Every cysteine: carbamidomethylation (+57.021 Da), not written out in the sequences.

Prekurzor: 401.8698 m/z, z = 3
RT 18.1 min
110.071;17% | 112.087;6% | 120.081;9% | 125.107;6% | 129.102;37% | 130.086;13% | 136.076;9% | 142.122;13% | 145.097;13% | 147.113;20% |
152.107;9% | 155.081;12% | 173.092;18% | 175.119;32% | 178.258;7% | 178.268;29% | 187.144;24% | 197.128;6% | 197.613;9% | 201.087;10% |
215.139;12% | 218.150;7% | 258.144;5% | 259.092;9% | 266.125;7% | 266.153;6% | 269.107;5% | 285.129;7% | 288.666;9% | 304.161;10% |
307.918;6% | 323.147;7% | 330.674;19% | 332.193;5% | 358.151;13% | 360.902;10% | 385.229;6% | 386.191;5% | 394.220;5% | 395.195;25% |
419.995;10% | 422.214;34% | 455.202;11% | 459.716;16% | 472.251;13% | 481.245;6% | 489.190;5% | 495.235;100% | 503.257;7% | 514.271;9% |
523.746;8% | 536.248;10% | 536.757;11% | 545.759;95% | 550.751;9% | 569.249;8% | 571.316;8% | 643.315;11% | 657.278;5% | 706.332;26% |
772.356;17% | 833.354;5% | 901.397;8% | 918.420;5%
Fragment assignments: 175.12 y1 +R, 266.15 y4++ +EAR, 330.67 y5++ +E, 395.20 y6++ +E, 918.42 y7 +E, 459.72 y7++, 495.24 y8++ +A, 545.76 y9++ +T, 215.14 b2 +LT, 385.23 y3-NH3, 514.27 y4-NH3, 643.32 y5-NH3, 772.36 y6-NH3, 386.19 y6-H2O++, 901.40 y7-NH3, 536.76 y9-H2O++, 197.13 b2-H2O, 187.14 a2, 145.10 int. TA-CO, 155.08 int. TA-H2O, 173.09 int. TA, 201.09 int. AE, 259.09 int. EE, 112.09 immonium R-NH3
Match: LTAEEEEARR
Assignment confidence: almost certain, 99%
Modifications: none | Elemental formula: C48H82N16O20 | Theoretical neutral mass: 1202.5891 Da | Share of listed intensity explained: 52% | Backbone bonds with an ion: 7 of 9 | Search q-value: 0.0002 | Protein: Solute carrier family 8 member A2 (SLC8A2, A0A0A0MXD4) | Location: 796-805 | Precursor neutral mass: 1202.588 Da | Residues the ladder does not order: E7-R9

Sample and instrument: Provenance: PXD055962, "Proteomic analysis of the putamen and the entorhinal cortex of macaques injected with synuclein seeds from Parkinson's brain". Baboons were injected in the striatum with small or large alpha-synuclein proteopathic seeds purified from Parkinson's disease brains to study prion-like spreading in primates. Proteomics of the putamen (local) and entorhinal cortex (distant) was performed to assess temporal and spatial responses to seed injection. Sample conditions: organism: Papio (baboon). Digestion of the proteins employed trypsin. The instrument was Orbitrap Fusion Lumos, and the fragmentation method was HCD.